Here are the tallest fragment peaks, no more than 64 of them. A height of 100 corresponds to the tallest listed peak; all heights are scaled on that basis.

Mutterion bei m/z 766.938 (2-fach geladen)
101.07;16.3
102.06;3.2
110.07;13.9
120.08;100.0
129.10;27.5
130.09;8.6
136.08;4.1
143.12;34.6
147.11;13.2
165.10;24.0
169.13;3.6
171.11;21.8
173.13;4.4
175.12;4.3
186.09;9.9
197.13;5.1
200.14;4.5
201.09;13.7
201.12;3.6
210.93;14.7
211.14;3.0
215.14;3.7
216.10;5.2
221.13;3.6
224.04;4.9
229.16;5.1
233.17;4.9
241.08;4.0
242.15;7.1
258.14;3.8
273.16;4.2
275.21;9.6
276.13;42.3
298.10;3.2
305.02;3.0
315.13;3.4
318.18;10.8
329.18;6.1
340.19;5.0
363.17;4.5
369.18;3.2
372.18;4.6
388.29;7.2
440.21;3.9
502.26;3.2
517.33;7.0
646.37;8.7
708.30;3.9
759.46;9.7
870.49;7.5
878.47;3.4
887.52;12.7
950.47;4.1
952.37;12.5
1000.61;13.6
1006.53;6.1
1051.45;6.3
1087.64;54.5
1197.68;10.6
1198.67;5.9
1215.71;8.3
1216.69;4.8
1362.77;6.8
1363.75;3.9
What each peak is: Imm-Q 101.07 | Imm-E 102.06 | Imm-F 120.08 | y1-H2O 129.10 | y1-NH3 130.09 | a2 143.12 | y1 147.11 | b2 171.11 | internal-SL-CO 173.13 | internal-SL 201.12 | internal-QS 216.10 | internal-LQ 242.15 | y2 275.21 | internal-FQ 276.13 | b3 318.18 | internal-QSL 329.18 | internal-FQS 363.17 | internal-IEE 372.18 | y3 388.29 | y4 517.33 | y5 646.37 | y6 759.46 | y7-NH3 870.49 | y7 887.52 | y8 1000.61 | y9 1087.64 | y10-H2O 1197.68 | y10-NH3 1198.67 | y10 1215.71 | y11 1362.77
Rank 1: GIFQSLQIEELKK
Confidence: near certain, 99%
Calculated monoisotopic mass: 1531.8610 Da; Bonds covered: 11 of 12; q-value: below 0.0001; Source protein: Putative enoyl-CoA hydratase/isomerase YhaR (yhaR, O07533); Organism: Bacillus subtilis; Precursor neutral mass: 1531.861 Da; Order not shown by the fragments: G1-I2

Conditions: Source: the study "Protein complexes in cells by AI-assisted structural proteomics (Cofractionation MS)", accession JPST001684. The biological material was derived from Bacillus subtilis subsp. subtilis str. 168. Sample conditions: strain: 168. The proteins had been digested by trypsin. Mass spectrometer: Q Exactive.